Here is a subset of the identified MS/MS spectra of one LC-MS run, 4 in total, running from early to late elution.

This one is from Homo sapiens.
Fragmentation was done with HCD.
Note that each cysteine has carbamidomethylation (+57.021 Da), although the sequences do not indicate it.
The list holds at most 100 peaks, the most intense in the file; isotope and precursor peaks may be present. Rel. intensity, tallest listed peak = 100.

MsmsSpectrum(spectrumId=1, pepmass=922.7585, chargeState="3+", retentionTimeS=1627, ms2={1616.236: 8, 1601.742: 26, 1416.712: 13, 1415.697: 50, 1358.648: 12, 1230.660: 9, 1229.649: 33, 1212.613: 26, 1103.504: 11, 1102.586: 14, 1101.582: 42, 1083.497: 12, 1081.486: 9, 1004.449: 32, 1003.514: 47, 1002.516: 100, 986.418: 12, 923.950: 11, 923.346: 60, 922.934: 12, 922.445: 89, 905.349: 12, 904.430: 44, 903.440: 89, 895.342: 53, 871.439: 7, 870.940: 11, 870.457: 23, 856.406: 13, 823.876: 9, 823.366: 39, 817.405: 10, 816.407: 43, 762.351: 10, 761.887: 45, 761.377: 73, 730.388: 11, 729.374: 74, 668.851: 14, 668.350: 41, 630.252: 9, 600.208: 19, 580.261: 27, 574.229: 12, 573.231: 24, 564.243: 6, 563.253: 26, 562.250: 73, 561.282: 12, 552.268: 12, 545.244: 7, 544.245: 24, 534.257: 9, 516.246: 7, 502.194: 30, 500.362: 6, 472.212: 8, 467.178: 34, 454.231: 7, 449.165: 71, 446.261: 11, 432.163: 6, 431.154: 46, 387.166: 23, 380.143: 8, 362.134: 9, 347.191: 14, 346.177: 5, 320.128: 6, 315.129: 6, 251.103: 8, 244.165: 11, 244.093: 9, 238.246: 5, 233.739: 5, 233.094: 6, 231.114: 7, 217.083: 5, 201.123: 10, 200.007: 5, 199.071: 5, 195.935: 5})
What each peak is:
y(3) +AEK: 347.191
y(4) +V: 446.261
y(5) +D: 561.282
y(7) +PA: 729.374
y(8) +S: 816.407
y(9) +S: 903.440
y(10) +V: 1002.516
y(11) +V: 1101.582
y(12) +Q: 1229.649
y(14) +GE: 1415.697
y(16) +DA: 1601.742
b(20)^2: 1103.504
y(12)-NH3: 1212.613
y(17)-H2O^2: 856.406
internal-DAG: 244.093
internal-QDA: 315.129
internal-PADVA: 454.231
y(8) isotope: 817.405
y(10) isotope: 1003.514
y(11) isotope: 1102.586
y(12) isotope: 1230.660
y(14) isotope: 1416.712
Best hit: (+42.01)-FPDACKEFQDAGEQVVSSPADVAEK
Confidence in the match: 85%
Other possibilities: another sequence or form (15%)
Formula: C119H180N30O44S | Precursor mass error: +1.7 ppm | From protein: 3-hydroxyisobutyrate dehydrogenase, mitochondrial (HIBADH, P31937) | Organism: Homo sapiens

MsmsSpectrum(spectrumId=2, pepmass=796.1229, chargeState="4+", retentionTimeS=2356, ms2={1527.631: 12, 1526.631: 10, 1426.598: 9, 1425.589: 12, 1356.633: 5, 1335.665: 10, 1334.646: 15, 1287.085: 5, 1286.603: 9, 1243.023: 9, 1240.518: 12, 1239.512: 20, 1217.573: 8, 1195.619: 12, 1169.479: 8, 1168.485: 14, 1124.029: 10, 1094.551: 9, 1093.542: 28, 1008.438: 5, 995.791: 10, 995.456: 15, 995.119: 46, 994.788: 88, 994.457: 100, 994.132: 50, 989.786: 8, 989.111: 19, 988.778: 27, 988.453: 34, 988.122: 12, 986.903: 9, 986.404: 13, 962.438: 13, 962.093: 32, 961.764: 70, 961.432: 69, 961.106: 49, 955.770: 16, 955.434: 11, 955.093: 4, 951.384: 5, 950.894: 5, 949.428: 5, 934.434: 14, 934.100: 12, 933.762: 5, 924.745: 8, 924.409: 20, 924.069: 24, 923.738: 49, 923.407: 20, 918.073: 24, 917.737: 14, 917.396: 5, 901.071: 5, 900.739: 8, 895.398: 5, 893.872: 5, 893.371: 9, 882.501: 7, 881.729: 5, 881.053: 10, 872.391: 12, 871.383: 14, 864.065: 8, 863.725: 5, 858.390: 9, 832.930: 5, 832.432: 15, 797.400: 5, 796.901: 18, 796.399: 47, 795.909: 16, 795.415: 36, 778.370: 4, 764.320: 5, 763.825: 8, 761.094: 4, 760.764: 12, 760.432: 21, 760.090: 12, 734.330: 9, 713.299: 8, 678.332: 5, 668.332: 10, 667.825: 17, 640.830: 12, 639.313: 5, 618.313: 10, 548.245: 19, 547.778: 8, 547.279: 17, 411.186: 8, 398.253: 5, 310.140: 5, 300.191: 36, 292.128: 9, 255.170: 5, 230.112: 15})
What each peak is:
y(2) +QY: 310.140
y(3) +T: 411.186
y(4) +H: 548.245
y(5) +W: 734.330
y(6) +H: 871.383
y(7) +H: 1008.438
y(8) +C: 1168.485
y(9) +A: 1239.512
y(10) +W: 1425.589
y(10)^2: 713.299
y(11) +T: 1526.631
y(11)^2: 763.825
y(13)^2 +CV: 893.371
y(14)^2 +D: 950.894
y(15)^2 +A: 986.404
y(21)^3: 923.407
y(22)^3 +L: 961.106
y(23)^3 +V: 994.132
b(3) +SLV: 300.191
y(2)-H2O: 292.128
internal-LQR: 398.253
y(11)^2 isotope: 764.320
y(6) isotope: 872.391
y(13)^2 isotope: 893.872
y(21)^3 isotope: 923.738
y(21)^3 2nd isotope: 924.069
y(21)^3 3rd isotope: 924.409
y(22)^3 isotope: 961.432
y(22)^3 2nd isotope: 961.764
y(22)^3 3rd isotope: 962.093
y(15)^2 isotope: 986.903
y(23)^3 isotope: 994.457
y(23)^3 2nd isotope: 994.788
y(23)^3 3rd isotope: 995.119
y(8) isotope: 1169.479
y(9) isotope: 1240.518
y(10) isotope: 1426.598
y(11) isotope: 1527.631
Best hit: SLVLQRPQTWADCVTWACHHWHTQY with an M+1 precursor
Confidence in the match: 90%
Formula: C143H202N42O38S2 | From protein: Ubiquitin-like modifier-activating enzyme 1 (UBA1, P22314) | Organism: Homo sapiens

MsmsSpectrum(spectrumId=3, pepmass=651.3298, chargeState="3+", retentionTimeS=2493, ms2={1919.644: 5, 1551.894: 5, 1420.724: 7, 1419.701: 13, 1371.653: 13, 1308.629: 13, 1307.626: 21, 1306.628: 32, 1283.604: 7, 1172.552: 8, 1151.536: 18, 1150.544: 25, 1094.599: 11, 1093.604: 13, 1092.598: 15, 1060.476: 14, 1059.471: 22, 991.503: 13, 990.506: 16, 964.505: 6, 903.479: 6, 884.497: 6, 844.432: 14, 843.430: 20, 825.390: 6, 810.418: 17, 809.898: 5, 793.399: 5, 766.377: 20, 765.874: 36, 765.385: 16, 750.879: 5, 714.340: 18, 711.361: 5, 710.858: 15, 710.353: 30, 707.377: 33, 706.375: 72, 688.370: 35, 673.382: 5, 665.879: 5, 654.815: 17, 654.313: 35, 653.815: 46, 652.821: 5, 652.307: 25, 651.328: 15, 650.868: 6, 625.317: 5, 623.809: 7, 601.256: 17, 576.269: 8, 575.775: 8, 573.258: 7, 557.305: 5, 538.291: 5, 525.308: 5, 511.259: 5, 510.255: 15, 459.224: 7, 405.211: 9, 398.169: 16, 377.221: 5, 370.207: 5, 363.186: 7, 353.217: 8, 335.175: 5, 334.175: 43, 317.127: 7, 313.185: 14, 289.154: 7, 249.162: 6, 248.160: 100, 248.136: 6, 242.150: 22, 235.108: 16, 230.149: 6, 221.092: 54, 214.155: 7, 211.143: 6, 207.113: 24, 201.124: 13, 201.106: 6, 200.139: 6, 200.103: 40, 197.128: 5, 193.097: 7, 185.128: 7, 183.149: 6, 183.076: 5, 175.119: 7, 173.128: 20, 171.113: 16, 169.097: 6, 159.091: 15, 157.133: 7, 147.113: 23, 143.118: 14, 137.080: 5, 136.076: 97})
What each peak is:
y(1) +K: 147.113
y(2) +T: 248.160
y(3) +D: 363.186
y(4) +F: 510.255
y(6) +PV: 706.375
y(7) +H: 843.430
y(8) +F: 990.506
y(9) +C: 1150.544
y(9)^2: 575.775
y(10)^2 +V: 625.317
y(11) +G: 1306.628
y(11)^2: 653.815
y(12) +I: 1419.701
y(12)^2: 710.353
y(14)^2 +AQ: 809.898
b(2) +YG: 221.092
b(3) +L: 334.175
b(4) +A: 405.211
b(11)^2: 623.809
y(2)-H2O: 230.149
y(6)-H2O: 688.370
y(13)-H2O^2: 765.385
y(13)-NH3^2: 765.874
a(2): 193.097
prec^3: 651.328
internal-GL-CO: 143.118
internal-LA-CO: 157.133
internal-GL: 171.113
internal-LA: 185.128
internal-PV: 197.128
internal-AQ: 200.103
internal-QI-CO: 214.155
internal-QI: 242.150
internal-LAQ: 313.185
internal-GVC: 317.127
internal-GLAQ: 370.207
internal-PVFD: 459.224
imm Y: 136.076
imm Y isotope: 137.080
internal-AQ isotope: 201.106
y(2) isotope: 249.162
b(3) isotope: 335.175
y(4) isotope: 511.259
y(11)^2 isotope: 654.313
y(11)^2 2nd isotope: 654.815
y(6) isotope: 707.377
y(12)^2 isotope: 710.858
y(12)^2 2nd isotope: 711.361
y(13)-NH3^2 isotope: 766.377
y(7) isotope: 844.432
y(8) isotope: 991.503
y(11) isotope: 1307.626
y(11) 2nd isotope: 1308.629
Best hit: YGLAQIGVCFHPVFDTK
Confidence in the match: 99%
Formula: C91H134N22O24S | Precursor mass error: +0.7 ppm | From protein: DNA polymerase subunit gamma-2 (POLG2, Q9UHN1) | Organism: Homo sapiens

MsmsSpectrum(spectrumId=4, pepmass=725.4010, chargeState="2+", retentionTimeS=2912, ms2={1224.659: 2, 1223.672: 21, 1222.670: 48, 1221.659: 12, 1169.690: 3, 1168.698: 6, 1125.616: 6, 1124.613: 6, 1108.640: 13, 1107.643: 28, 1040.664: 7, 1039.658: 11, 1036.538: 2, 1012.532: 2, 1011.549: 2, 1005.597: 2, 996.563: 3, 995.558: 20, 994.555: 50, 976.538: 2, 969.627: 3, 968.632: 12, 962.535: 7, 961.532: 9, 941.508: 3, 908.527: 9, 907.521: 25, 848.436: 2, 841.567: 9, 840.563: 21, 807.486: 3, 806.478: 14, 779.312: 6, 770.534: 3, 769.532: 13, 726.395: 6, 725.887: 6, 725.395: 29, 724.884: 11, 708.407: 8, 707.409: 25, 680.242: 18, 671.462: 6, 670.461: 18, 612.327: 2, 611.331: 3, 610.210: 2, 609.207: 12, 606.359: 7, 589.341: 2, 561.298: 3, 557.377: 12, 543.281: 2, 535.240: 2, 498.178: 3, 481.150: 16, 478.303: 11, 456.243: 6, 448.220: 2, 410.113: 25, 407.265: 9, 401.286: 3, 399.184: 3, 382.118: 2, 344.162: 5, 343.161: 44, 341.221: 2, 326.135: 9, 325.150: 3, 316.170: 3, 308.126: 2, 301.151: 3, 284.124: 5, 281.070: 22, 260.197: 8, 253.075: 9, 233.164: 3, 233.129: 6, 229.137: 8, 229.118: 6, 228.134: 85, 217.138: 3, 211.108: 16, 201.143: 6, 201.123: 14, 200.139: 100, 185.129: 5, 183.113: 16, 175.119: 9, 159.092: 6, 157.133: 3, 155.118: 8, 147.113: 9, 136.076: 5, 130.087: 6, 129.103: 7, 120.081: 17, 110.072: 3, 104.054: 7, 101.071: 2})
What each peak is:
y(1) +K: 147.113
y(2) +L: 260.197
y(3) +F: 407.265
y(4) +A: 478.303
y(5) +Q: 606.359
y(6) +T: 707.409
y(7) +V: 806.478
y(8) +T: 907.521
y(9) +S: 994.555
y(10) +L: 1107.643
y(11) +D: 1222.670
b(2) +NL: 228.134
b(3) +D: 343.161
b(4) +L: 456.243
b(5) +S: 543.281
y(1)-H2O: 129.103
y(1)-NH3: 130.087
y(5)-NH3: 589.341
y(9)-H2O: 976.538
b(2)-NH3: 211.108
b(3)-H2O: 325.150
b(3)-NH3: 326.135
a(2): 200.139
internal-LS-H2O: 183.113
internal-LS: 201.123
internal-LD: 229.118
internal-TQA: 301.151
internal-TQAF: 448.220
imm Q: 101.071
imm F: 120.081
a(2) isotope: 201.143
b(2) isotope: 229.137
b(3) isotope: 344.162
y(6) isotope: 708.407
y(7) isotope: 807.486
y(8) isotope: 908.527
y(9) isotope: 995.558
y(9) 2nd isotope: 996.563
y(10) isotope: 1108.640
y(11) isotope: 1223.672
Best hit: NLDLSTVTQAFLK
Confidence in the match: 99%
Formula: C65H108N16O21 | Precursor mass error: -0.0 ppm | From protein: Telomeric repeat-binding factor 2-interacting protein 1 (TERF2IP, Q9NYB0) | Organism: Homo sapiens